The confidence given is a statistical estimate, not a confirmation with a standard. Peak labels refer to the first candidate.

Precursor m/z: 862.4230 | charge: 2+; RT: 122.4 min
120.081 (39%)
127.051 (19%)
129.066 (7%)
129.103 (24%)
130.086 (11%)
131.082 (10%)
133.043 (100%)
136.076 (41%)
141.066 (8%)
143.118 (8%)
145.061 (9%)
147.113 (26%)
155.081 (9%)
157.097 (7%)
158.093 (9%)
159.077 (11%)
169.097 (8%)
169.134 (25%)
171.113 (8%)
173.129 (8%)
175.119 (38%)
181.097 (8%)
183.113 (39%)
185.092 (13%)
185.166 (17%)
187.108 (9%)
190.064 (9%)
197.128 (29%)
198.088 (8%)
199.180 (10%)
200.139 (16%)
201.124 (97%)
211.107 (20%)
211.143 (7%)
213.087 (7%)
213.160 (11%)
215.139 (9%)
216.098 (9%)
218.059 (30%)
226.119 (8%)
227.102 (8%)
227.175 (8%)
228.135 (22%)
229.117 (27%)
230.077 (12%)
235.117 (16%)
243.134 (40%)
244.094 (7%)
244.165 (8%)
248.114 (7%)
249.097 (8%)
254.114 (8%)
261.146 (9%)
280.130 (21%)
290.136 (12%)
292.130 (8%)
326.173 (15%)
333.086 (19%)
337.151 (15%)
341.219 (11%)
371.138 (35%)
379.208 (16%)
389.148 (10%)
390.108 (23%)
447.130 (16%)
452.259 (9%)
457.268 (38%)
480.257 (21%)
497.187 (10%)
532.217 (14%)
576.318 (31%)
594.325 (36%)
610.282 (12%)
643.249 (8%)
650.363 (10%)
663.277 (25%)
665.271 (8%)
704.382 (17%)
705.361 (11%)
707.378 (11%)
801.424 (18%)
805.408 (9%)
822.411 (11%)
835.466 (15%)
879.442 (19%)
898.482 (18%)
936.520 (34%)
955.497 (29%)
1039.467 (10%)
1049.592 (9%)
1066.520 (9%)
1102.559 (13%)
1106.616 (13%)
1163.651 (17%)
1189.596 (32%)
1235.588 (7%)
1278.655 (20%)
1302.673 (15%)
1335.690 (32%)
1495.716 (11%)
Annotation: 261.15 (y2); 457.27 (y4); 594.33 (y5); 835.47 (y7); 936.52 (y8); 1049.59 (y9); 1106.62 (y10); 1163.65 (y11); 1278.66 (y12); 1335.69 (y13); 1495.72 (y14); 229.12 (b2); 389.15 (b3); 243.13 (y2-H2O); 576.32 (y5-H2O); 704.38 (y6-H2O); 705.36 (y6-NH3); 211.11 (b2-H2O); 371.14 (b3-H2O); 201.12 (a2); 228.14 (internal GGL); 230.08 (internal GN(+0.98)G); 326.17 (internal PVE); 333.09 (internal C(+57.02)GN(+0.98)); 379.21 (internal LQH); 390.11 (internal C(+57.02)GN(+0.98)G); 480.26 (internal TLQH); 133.04 (imm C(cam))
Match: EVC(+57.02)GN(+0.98)GGLTLQHPVEL
Confidence: 99%
Other contenders: none in contention
Modified residues: carbamidomethylation on C3 and deamidation on N5; Elemental formula: C73H118N20O26S; Theoretical neutral mass: 1722.8247 Da; Backbone bonds with an ion: 11 of 15; Protein: Very long-chain specific acyl-CoA dehydrogenase, mitochondrial (acdh-12, Q19057); Protein's organism: Caenorhabditis elegans; Order taken from the database: E1-V2, L10-Q11, P13-V14, E15-L16

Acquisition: The study covers Caenorhabditis elegans and Homo sapiens. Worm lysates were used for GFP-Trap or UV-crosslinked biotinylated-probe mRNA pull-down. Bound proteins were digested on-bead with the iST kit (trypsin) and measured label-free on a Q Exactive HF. The proteins had been digested by trypsin. Setup: Q Exactive HF, HCD.